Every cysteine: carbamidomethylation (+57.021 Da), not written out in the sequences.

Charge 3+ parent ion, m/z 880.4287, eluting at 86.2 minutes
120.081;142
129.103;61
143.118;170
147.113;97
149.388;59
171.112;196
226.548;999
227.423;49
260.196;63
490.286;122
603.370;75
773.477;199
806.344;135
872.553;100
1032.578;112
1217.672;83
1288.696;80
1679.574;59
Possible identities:
#1 AVVDGNIDEGSFM(ox)AGQCVGLITEIK	90%
Modified residues: oxidation on M13; Matched intensity: 54%; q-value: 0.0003; Order taken from the database: A1-V2, V3-M13, G15-Q16, G19-L20, T22-E23
What each peak is:
| m/z | ion |
|---|---|
| 147.113 | y1 |
| 260.196 | y2 |
| 490.286 | y4 |
| 603.370 | y5 |
| 773.477 | y7 |
| 872.553 | y8 |
| 1032.578 | y9 |
| 1217.672 | y11 |
| 1288.696 | y12 |
| 171.112 | b2 |
| 129.103 | y1-H2O |
| 143.118 | a2 |
| 120.081 | immonium F |

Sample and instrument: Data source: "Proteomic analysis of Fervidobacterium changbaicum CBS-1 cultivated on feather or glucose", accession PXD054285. Sample: Fervidobacterium changbaicum. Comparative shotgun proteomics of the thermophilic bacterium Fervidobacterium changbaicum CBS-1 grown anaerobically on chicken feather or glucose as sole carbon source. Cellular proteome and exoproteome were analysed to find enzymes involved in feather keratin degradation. Protein digestion was performed with trypsin. The experiment used Orbitrap Exploris 480 as its mass spectrometer.